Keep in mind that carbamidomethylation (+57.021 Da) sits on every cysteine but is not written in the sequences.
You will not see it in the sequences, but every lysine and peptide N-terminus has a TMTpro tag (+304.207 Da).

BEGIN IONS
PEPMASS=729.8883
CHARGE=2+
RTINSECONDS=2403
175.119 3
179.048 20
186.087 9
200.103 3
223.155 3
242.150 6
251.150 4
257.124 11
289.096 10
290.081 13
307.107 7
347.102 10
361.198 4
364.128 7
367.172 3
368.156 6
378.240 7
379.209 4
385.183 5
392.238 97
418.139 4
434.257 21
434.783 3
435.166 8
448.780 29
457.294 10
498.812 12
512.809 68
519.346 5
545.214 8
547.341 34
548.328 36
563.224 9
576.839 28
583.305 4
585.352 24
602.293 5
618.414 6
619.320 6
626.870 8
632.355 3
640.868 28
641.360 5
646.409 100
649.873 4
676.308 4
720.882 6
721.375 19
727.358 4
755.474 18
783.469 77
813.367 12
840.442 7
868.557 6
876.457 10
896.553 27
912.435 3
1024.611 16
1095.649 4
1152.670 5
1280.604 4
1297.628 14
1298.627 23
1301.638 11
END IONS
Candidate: EIVHIQAGQC, 0.50; or EIVHLQAGQC, 0.50
Mass alone cannot separate the I and L versions.
Neutral mass: 1457.762 Da
Ion assignments for the leading candidate: 646.409 b3, 783.469 b4, 512.809 b6^2, 548.328 b7^2, 547.341 b2, 448.780 b5^2, 576.839 b8^2, 640.868 b9^2, 896.553 b5, 434.257 b1, 179.048 y1, 721.375 precursor-NH3^2, 755.474 a4, 1024.611 b6, 290.081 y2-NH3, 813.367 y7, 257.124 internal QAG, 347.102 y3-NH3, 289.096 y2-H2O, 563.224 y5, 186.087 internal GQ, 435.166 y4, 307.107 y2, 364.128 y3, 868.557 a5, 618.414 a3, 242.150 internal IQ, 720.882 precursor-H2O^2, 1152.670 b8, 385.183 internal QAGQ, 519.346 a2, 676.308 y6, 418.139 y4-NH3, 1095.649 b7, 251.150 internal HI, 379.209 internal HIQ, 200.103 internal QA, 632.355 b9-NH3^2, 223.155 internal HI-CO, 912.435 y8

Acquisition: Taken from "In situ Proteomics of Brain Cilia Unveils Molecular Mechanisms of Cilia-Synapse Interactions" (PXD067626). Species of origin: Mus musculus. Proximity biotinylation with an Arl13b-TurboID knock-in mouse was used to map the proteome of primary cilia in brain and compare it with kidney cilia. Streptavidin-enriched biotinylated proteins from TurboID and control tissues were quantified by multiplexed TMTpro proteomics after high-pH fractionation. Sample conditions: extract: streptavidin-enriched biotinylated proteins; fraction: fraction 3. Protease: trypsin. Fragmentation used: HCD.